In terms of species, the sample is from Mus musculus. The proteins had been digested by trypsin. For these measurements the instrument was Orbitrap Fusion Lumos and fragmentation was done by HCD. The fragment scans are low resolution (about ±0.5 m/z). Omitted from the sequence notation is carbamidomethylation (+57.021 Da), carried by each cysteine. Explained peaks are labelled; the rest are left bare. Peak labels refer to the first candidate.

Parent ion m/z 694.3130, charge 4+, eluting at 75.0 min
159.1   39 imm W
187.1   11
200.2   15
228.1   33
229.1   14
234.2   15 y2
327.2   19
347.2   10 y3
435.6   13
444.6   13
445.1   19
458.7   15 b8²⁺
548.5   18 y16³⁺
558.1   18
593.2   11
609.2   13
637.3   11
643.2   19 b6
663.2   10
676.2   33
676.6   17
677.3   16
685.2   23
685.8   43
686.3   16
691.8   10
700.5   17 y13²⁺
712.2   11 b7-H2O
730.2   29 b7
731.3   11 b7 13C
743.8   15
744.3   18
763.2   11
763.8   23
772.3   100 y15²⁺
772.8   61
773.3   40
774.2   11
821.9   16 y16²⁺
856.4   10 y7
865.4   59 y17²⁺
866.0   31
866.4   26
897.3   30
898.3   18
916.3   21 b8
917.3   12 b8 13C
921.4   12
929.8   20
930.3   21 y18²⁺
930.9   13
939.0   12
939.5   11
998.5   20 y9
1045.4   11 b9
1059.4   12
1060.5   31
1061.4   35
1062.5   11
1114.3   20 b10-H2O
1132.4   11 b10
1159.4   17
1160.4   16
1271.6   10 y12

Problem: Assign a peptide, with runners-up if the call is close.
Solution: AHTGEM(ox)SWESVGSQSSVAADHQEISK
Confidence: secure

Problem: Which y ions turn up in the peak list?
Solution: y2, y3, y7, y9, y12, y13, y15, y16, y17 and y18.

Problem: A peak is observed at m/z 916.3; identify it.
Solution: At m/z 916.3: b8, corresponding to the first 8 residues (AHTGEMSW), charge 1+.

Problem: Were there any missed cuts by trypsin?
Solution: It has none.

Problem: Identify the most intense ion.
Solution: m/z 772.3 corresponds to y15²⁺, i.e. the last 15 residues (GSQSSVAADHQEISK), charge 2+.